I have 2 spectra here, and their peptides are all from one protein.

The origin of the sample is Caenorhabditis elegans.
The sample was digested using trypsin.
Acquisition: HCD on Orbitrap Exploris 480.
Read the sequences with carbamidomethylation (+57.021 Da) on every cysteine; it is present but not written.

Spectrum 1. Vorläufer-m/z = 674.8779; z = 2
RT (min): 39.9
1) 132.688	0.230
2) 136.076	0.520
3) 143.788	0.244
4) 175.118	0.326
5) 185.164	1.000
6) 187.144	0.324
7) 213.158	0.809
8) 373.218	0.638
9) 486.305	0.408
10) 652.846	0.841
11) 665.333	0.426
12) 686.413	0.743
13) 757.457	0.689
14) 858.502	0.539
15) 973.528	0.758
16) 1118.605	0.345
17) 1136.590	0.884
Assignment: VLYDTATVIPTR
Certainty: 99%
Also possible: none close
Fragment ions: imm(Y) at 136.076, y1 at 175.118, a2 at 185.164, b2 at 213.158, y3 at 373.218, y4 at 486.305, y6 at 686.413, y7 at 757.457, y8 at 858.502, y9 at 973.528, y10 at 1136.590

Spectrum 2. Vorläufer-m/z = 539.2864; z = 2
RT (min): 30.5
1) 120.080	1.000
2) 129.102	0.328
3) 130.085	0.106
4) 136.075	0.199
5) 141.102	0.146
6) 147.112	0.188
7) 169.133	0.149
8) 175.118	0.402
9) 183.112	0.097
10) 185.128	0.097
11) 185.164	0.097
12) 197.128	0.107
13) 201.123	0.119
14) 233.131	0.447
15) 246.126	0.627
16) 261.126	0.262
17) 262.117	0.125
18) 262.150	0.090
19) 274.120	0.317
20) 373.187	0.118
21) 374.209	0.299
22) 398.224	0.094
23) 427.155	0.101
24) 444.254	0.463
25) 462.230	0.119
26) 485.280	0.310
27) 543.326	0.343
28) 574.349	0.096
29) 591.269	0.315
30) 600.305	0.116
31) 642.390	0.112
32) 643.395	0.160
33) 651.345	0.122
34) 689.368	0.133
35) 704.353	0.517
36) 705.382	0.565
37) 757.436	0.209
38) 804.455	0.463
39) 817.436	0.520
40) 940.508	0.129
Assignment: M[Oxidation]LLIEAESR
Certainty: 99%
Also possible: none close
Fragment ions: y1 at 175.118, b2-64 at 197.128, a2 at 233.131, b2 at 261.126, y2 at 262.150, b3 at 374.209, y4 at 462.230, y5 at 591.269, y6 at 704.353, y7 at 817.436

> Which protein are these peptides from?
UDENN FNIP1/2-type domain-containing protein (fnip-2, H2L0I8).

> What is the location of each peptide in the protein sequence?
MLLIEAESR (174-182), VLYDTATVIPTR (183-194).

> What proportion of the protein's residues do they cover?
Of the 955 residues in the protein, the peptides cover 21, or 2%.